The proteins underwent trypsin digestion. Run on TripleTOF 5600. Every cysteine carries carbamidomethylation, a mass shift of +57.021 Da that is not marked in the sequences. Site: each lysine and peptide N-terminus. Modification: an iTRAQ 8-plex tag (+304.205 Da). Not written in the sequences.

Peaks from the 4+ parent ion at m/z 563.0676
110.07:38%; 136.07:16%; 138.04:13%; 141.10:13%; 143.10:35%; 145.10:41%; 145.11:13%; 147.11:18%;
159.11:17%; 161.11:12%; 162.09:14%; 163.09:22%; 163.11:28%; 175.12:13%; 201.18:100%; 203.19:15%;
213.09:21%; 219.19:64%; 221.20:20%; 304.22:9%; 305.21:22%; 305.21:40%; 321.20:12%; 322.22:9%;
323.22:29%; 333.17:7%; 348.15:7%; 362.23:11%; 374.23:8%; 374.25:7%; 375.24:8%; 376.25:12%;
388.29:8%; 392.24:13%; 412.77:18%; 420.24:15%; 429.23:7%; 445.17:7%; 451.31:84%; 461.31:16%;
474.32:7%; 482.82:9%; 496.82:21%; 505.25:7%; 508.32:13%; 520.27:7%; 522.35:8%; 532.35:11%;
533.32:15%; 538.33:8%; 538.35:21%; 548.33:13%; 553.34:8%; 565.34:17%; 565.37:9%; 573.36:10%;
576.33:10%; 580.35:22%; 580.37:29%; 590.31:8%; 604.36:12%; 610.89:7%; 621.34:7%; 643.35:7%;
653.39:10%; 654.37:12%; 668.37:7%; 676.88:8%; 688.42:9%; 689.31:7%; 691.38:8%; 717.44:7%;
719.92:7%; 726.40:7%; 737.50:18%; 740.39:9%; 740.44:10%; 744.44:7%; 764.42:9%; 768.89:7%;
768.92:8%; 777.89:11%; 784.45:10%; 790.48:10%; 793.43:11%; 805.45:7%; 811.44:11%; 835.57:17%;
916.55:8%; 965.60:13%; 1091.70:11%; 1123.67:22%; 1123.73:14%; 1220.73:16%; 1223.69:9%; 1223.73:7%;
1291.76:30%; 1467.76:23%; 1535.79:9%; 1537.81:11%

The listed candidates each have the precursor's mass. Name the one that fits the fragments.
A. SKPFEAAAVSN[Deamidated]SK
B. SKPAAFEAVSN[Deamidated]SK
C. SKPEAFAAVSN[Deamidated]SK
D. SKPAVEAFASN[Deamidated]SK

D, which is SKPAVEAFASN[Deamidated]SK. Count of matched b and y ions: 8 for A, 11 for B, 8 for C and 14 for D.

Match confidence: probable
Peaks accounted for:
305.21 → whole tag
392.24 → b1
412.77 → b2(2+)
451.31 → y1
461.31 → b3(2+)
496.82 → b4(2+)
538.35 → y2
610.89 → b6(2+)
653.39 → y3
719.92 → b8(2+)
740.39 → y4
790.48 → b10-NH3(2+)
793.43 → y5-H2O
811.44 → y5
1091.70 → b5
1220.73 → b6
1291.76 → b7